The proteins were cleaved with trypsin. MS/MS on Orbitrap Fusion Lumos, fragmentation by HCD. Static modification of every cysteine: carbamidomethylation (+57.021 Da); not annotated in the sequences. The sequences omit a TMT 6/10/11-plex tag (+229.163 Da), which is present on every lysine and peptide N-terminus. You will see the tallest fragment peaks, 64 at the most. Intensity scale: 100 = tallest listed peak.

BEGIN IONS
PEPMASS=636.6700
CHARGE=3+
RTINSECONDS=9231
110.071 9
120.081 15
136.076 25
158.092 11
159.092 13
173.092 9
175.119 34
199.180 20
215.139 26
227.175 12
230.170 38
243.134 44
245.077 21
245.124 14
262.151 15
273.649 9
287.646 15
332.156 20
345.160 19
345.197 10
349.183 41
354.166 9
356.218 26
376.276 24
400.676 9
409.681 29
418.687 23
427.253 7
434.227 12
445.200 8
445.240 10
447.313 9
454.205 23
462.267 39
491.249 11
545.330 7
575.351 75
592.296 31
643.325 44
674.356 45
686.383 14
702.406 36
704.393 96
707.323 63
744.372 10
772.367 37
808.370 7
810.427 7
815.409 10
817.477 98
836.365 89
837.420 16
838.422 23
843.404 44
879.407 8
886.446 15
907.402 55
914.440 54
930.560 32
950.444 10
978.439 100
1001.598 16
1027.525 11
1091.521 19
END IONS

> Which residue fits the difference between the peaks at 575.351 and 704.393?
Peak-to-peak difference 129.042; matches glutamate (E), residue mass 129.043.

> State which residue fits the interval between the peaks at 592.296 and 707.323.
The spacing of 115.027 matches aspartate (D), whose residue mass is 115.027.

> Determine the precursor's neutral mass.
1906.988 Da, calculated as (m/z − 1.00728) × 3.

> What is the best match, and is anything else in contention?
GM[+15.9949]GTDEAAIIEILSSR (prob. 0.99)

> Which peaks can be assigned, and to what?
{"y1": 175.119, "y2": 262.151, "y3": 349.183, "y4": 462.267, "y5": 575.351, "y6": 704.393, "y7": 817.477, "y8": 930.560, "y9": 1001.598, "b2": 434.227, "b3": 491.249, "b4": 592.296, "b5": 707.323, "b6": 836.365, "b7": 907.402, "b8": 978.439, "b9": 1091.521, "y1-NH3": 158.092, "y2-NH3": 245.124, "y3-NH3": 332.156, "y4-NH3": 445.240, "y6-H2O": 686.383, "b3-CH4SO": 427.253, "b5-CH4SO": 643.325, "b6-CH4SO": 772.367, "b7-CH4SO": 843.404, "b8-CH4SO": 914.440, "b9-CH4SO": 1027.525, "a6": 808.370, "a7": 879.407, "a8": 950.444, "internal II-CO": 199.180, "internal IE-CO": 215.139, "internal II": 227.175, "internal IE": 243.134, "internal DE": 245.077, "internal IIE": 356.218, "whole tag": 230.170}

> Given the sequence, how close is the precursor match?
theoretical_mz=636.6697; error=+0.5 ppm.

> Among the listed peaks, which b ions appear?
b2, b3, b4, b5, b6, b7, b8 and b9.